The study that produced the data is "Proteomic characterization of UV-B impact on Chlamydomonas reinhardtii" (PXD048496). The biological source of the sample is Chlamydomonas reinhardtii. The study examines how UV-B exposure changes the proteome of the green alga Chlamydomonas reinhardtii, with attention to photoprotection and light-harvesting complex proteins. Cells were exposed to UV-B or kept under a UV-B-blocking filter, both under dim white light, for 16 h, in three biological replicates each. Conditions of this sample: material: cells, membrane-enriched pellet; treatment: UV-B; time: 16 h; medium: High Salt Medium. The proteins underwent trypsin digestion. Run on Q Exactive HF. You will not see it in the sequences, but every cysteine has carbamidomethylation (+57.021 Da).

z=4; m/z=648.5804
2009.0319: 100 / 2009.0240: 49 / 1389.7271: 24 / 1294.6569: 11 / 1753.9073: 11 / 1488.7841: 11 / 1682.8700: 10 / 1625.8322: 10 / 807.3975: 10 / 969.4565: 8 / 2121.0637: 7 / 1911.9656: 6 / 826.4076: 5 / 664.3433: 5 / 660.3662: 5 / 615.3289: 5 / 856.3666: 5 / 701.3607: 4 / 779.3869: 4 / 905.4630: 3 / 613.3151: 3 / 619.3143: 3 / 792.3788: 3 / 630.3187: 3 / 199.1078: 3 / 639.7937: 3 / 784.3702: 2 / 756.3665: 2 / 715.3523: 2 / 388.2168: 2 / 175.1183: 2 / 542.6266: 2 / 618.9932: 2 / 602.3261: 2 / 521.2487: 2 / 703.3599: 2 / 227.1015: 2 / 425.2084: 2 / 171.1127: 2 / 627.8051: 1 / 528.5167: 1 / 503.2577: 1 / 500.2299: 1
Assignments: 175.1183 y1 +R, 615.3289 y7, 602.3261 y12^2, 1389.7271 y14 +GE, 1488.7841 y15 +V, 1625.8322 y16 +H, 542.6266 y16^3, 1682.8700 y17 +G, 1753.9073 y18 +A, 618.9932 y19^3 +T, 1911.9656 y20 +G, 2009.0319 y21 +P, 779.3869 y24^3 +TPE, 2121.0637 y22-17, 171.1127 int. TP-28, 199.1078 int. TP, 227.1015 int. PE, 521.2487 int. PGTAGH
Peptide call: GTPTPEPGTAGHVGELAFTRPGGGATR
Probability: 90%
Chemical formula: C111H175N35O37
Matched intensity: 60%
Bonds covered: 12 of 26